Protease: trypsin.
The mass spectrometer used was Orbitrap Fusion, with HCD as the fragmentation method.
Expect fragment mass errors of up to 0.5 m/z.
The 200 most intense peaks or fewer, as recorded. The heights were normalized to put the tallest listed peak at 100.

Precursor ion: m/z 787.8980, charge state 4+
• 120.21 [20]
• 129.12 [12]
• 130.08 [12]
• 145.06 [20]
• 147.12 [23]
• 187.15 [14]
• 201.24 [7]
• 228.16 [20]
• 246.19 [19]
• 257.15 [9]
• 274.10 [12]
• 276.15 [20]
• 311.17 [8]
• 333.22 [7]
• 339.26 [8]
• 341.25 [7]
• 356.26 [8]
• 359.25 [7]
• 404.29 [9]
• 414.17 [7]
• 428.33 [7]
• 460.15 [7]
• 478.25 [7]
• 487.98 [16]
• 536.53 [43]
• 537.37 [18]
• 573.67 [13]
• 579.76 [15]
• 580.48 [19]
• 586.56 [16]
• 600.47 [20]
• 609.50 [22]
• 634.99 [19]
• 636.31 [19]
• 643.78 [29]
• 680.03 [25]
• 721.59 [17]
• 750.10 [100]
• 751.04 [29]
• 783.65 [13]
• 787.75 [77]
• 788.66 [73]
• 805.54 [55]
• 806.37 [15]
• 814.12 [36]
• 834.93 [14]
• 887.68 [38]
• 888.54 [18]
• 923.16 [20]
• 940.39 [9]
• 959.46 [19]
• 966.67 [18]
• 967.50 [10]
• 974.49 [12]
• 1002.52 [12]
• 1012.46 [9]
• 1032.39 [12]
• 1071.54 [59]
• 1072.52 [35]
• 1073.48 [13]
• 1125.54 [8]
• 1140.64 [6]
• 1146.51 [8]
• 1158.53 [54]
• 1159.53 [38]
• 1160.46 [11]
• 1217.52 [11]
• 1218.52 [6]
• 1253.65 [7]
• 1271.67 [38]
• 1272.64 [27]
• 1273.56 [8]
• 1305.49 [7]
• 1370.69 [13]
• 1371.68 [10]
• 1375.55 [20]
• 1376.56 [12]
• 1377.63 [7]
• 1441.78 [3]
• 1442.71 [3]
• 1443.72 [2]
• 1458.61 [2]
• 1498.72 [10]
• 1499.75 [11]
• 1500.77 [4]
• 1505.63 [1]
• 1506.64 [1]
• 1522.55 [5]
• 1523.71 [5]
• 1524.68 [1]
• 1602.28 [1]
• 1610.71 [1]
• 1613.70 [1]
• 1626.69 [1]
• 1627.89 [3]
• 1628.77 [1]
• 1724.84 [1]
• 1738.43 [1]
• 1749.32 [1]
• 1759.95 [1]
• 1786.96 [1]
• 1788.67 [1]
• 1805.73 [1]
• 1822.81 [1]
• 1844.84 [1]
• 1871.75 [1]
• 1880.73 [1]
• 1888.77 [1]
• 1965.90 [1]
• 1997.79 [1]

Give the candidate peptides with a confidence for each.
SGEGM(+15.99)GIRLDNASAFQGAVISPHYDSLLVK [high, 99%]

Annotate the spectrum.
ion	m/z
y1	147.12
y2	246.19
y3	359.25
y8	974.49
y8++	487.98
y9	1071.54
y9++	536.53
y10	1158.53
y10++	579.76
y11	1271.67
y11++	636.31
y12	1370.69
y13	1441.78
y13++	721.59
y14	1498.72
y14++	750.10
y15++	814.12
y16++	887.68
y17++	923.16
y18++	966.67
y26+++	940.39
y27+++	959.46
b2	145.06
b3	274.10
b5	478.25
b10	1032.39
b11	1146.51
b11++	573.67
b12	1217.52
b12++	609.50
b14	1375.55
y1-H2O	129.12
y1-NH3	130.08
y2-H2O	228.16
y3-H2O	341.25
y10-H2O	1140.64
y11-H2O	1253.65
b5-H2O	460.15
y19++ or y28+++	1002.52
parent-H2O++++	783.65
Imm-F	120.21
y9 M+1	1072.52
y10 M+1	1159.53
b12 M+1	1218.52
y11 M+1	1272.64
y12 M+1	1371.68
b14 M+1	1376.56
y14 M+1	1499.75

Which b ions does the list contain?
b2, b3, b5, b10, b11, b12 and b14.

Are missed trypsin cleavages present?
Missed cleavages: 1; C-terminal to R8.

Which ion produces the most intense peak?
m/z 750.10 is due to y14++, that is, the last 14 residues (GAVISPHYDSLLVK), charge 2+.